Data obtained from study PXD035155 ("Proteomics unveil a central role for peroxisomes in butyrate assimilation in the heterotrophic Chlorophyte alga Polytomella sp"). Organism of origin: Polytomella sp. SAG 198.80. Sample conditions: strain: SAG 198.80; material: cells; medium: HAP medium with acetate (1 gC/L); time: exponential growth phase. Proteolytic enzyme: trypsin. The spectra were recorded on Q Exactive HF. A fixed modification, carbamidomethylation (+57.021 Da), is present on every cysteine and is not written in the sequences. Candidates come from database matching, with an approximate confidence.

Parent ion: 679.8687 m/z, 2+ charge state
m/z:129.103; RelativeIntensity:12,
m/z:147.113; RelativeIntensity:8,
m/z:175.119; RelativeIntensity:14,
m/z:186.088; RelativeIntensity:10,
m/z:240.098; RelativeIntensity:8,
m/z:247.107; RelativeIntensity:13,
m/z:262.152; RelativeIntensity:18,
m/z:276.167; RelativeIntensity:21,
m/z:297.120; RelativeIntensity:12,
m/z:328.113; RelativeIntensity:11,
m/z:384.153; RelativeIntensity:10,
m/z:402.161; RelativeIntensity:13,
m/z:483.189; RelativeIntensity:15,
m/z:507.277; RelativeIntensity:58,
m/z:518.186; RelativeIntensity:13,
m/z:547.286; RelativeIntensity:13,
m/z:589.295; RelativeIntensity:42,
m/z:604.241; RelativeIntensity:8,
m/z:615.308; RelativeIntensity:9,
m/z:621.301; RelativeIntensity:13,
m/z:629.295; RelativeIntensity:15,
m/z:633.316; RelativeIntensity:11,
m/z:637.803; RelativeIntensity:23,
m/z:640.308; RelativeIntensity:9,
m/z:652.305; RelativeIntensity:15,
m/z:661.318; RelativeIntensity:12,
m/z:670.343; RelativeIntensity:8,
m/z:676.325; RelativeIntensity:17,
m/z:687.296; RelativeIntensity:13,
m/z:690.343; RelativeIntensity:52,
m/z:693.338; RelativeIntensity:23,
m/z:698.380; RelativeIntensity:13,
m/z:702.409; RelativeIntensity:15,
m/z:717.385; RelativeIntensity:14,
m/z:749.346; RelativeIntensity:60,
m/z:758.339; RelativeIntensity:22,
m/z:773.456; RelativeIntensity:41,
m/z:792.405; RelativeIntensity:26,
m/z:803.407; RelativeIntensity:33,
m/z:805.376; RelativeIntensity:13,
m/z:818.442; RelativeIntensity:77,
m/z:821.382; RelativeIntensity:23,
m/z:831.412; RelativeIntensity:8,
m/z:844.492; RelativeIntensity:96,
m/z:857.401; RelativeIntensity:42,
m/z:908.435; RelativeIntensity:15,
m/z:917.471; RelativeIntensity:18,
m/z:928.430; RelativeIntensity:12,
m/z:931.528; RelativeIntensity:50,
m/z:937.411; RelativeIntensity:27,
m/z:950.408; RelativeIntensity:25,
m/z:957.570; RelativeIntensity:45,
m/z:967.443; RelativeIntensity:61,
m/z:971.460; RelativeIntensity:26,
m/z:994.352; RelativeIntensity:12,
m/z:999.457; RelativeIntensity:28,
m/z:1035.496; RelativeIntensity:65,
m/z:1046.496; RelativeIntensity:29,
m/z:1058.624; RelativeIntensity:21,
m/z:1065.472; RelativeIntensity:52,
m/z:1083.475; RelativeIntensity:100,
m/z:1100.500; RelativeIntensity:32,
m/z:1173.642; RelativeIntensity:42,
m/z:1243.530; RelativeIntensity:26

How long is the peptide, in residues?
13 residues in total.

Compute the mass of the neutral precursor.
Applying (m/z − 1.00728) × 2 yields 1357.723 Da.

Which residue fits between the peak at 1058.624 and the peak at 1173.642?
Measured gap 115.018 versus residue mass 115.027: a match to aspartate (D).

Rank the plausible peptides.
NADTLAALNKAEK (0.99)

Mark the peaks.
y_1 = 147.113 | y_6 = 702.409 | y_7 = 773.456 | y_8 = 844.492 | y_9 = 957.570 | y_10 = 1058.624 | y_11 = 1173.642 | b_2 = 186.088 | b_4 = 402.161 | y_1-H2O = 129.103 | b_4-H2O = 384.153